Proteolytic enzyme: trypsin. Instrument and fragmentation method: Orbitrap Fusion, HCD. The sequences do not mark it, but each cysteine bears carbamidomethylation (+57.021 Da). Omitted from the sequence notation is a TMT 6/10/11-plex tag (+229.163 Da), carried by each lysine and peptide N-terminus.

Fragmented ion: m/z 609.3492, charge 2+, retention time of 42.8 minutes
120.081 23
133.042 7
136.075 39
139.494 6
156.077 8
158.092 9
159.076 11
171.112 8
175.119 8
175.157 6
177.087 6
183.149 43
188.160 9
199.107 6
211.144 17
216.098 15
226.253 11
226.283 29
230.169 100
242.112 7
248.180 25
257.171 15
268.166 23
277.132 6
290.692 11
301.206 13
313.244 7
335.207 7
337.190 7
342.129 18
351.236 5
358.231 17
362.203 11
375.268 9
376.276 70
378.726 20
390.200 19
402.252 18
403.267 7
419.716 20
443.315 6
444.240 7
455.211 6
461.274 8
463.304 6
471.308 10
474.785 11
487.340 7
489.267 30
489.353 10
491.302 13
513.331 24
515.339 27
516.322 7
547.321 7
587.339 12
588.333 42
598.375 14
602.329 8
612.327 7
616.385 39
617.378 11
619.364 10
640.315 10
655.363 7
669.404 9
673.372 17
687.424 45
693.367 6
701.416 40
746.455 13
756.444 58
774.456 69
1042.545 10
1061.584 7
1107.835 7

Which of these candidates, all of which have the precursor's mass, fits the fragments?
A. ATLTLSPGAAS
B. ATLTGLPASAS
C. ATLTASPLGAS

C
Tally of matched b and y ions: 5 for A, 5 for B and 8 for C.

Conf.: confident
Explained peaks:
| m/z | ion |
|---|---|
| 177.087 | y2 |
| 444.240 | y5 |
| 301.206 | b1 |
| 402.252 | b2 |
| 515.339 | b3 |
| 616.385 | b4 |
| 687.424 | b5 |
| 774.456 | b6 |
| 159.076 | y2-H2O |
| 216.098 | y3-H2O |
| 598.375 | b4-H2O |
| 669.404 | b5-H2O |
| 756.444 | b6-H2O |
| 487.340 | a3 |
| 746.455 | a6 |
| 268.166 | int(PLG) |
| 230.169 | tag ion |